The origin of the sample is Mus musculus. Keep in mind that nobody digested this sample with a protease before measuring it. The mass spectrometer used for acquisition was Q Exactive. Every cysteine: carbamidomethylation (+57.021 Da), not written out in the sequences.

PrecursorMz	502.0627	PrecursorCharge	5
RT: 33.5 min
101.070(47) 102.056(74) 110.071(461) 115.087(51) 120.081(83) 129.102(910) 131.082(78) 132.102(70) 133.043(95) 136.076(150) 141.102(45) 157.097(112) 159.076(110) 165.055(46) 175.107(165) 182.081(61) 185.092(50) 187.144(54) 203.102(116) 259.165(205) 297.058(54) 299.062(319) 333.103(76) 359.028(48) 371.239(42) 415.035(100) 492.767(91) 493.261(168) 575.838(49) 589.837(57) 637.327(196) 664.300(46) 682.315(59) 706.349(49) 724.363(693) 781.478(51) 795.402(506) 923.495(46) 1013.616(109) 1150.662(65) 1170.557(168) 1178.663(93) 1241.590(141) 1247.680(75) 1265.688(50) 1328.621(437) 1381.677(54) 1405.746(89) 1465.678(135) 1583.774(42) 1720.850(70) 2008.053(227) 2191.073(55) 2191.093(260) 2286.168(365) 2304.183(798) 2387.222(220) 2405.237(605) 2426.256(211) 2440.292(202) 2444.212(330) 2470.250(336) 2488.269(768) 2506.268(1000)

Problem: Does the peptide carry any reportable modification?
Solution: None to report.

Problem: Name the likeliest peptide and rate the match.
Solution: TTLKRDLNVHSASCKASYRGEL
Confidence: 0.99

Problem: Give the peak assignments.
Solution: 102.056: imm(E) | 110.071: imm(H) | 131.082: internal SA-28 | 132.102: y1 | 133.043: imm(C(cam)) | 136.076: imm(Y) | 159.076: internal SA | 175.107: a2 | 185.092: b2-18 | 203.102: b2 | 589.837: b10^2 | 637.327: y5 | 706.349: y6-18 | 724.363: y6 | 795.402: y7 | 923.495: y8 | 1150.662: a10 | 1170.557: y10 | 1178.663: b10 | 1241.590: y11 | 1247.680: b11-18 | 1265.688: b11 | 1328.621: y12 | 1405.746: b13-18 | 1465.678: y13 | 1583.774: b14 | 2191.093: y19 | 2286.168: y20-18 | 2304.183: y20 | 2387.222: y21-18 | 2405.237: y21 | 2506.268: precursor

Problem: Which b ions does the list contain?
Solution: b2, b10, b11 and b14.

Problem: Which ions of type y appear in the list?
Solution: y1, y5, y6, y7, y8, y10, y11, y12, y13, y19, y20 and y21.